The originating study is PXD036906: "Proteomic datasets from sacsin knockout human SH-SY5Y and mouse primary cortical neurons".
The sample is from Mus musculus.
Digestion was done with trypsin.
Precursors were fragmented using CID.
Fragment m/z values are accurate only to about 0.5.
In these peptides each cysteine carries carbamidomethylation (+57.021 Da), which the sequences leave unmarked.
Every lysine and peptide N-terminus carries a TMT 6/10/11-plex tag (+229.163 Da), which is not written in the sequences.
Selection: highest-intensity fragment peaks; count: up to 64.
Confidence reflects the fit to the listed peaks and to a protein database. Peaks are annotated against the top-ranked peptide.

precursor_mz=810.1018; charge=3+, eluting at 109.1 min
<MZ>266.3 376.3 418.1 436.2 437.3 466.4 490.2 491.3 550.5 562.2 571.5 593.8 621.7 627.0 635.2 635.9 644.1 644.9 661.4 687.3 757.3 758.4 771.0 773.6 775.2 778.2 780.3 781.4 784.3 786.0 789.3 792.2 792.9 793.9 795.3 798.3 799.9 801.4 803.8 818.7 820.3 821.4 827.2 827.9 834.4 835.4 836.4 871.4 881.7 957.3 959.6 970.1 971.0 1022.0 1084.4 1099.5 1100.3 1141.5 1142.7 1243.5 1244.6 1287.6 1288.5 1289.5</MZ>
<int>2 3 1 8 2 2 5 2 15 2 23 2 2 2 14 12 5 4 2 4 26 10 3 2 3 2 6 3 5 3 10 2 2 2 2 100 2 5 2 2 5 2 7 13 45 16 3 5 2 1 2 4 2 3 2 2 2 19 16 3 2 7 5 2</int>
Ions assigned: 490.2 [y4] | 757.3 [y7 +PGL] | 1141.5 [y11] | 571.5 [y11^2] | 798.3 [y16^2] | 871.4 [y17^2 +F] | 687.3 [b5] | 834.4 [b6 +F] | 550.5 [b9^2 +PPA] | 1287.6 [b11 +ST] | 970.1 [b18^2] | 562.2 [y11-H2O^2] | 635.2 [b11-H2O^2] | 789.3 [y16-NH3^2 or y16-H2O^2] | 827.9 [b15-H2O^2 or b15-NH3^2] | 491.3 [y4 iso1] | 758.4 [y7 iso1] | 835.4 [b6 iso1] | 1288.5 [b11 iso1]
Candidates, best first:
1) ADASLFPPASTPSSLPGLEVSR	fairly confident
PTMs: only the fixed ones; Elemental formula: C105[13C]4H175N26[15N]O35; Precursor error: -0.5 ppm; Intensity explained: 69%; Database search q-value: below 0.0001; Protein's organism: Mus musculus; Residues whose order the peaks leave open: A1-L5, P7-A9, S10-T11, P12-L15, P16-L18, E19-R22